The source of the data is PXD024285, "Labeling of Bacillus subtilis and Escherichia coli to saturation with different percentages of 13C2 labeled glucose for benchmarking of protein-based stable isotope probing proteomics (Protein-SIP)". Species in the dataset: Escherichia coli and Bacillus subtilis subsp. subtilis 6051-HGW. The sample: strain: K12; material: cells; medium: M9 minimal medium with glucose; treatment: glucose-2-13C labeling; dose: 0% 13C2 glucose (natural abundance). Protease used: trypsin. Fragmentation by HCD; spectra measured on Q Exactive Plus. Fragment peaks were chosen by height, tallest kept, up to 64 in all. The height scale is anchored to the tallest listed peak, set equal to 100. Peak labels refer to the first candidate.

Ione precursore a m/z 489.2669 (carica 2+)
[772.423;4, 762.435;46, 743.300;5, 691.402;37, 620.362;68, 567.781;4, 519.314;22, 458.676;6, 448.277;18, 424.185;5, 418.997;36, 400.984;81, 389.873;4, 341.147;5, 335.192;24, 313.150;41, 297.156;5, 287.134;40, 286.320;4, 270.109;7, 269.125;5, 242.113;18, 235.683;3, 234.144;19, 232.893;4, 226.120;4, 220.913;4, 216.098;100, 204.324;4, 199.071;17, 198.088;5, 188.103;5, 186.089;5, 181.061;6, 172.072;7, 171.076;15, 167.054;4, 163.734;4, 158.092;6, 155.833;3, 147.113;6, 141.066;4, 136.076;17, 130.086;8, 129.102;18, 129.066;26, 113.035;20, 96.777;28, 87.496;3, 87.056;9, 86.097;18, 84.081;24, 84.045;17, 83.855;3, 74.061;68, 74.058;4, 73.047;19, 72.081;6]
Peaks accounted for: 74.061 is a1 | 84.081 is immonium K-17 | 86.097 is immonium L/I | 87.056 is immonium N | 129.102 is y1-18 | 130.086 is y1-17 | 147.113 is y1 | 158.092 is internal NA-28 | 186.089 is internal NA | 188.103 is a2 | 198.088 is b2-18 | 199.071 is b2-17 | 216.098 is b2 | 234.144 is y2 | 269.125 is b3-18 | 270.109 is b3-17 | 287.134 is b3 | 335.192 is y3 | 341.147 is b4-17 | 448.277 is y4 | 519.314 is y5 | 620.362 is y6 | 691.402 is y7 | 762.435 is y8
Best match: TNAATALTSK
Est. probability: 99%
Other candidates: none
Mods: none | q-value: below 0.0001 | Species: Escherichia coli | Order not shown by the fragments: T1-N2